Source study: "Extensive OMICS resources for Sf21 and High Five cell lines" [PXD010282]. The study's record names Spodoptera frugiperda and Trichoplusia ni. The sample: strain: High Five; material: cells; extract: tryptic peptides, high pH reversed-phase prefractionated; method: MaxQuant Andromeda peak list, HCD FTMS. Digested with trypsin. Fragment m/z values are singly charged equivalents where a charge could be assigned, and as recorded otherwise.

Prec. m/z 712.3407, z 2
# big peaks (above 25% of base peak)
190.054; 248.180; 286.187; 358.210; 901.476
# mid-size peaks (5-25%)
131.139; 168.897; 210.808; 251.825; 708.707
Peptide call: [Acetyl]-M[Oxidation]FWGLIMEPNK
Chance of being right: 90%
Runners-up: none found
Mods: acetylation on the N-terminus and oxidation on M1
Elemental formula: C66H98N14O17S2
Mass error: -0.5 ppm
Explained intensity: 51%
Backbone bonds with an ion: 3 of 10
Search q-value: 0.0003
Measured neutral mass: 1422.667 Da
Peak labels: b_1 190.054 | y_3 358.210 | y_8 901.476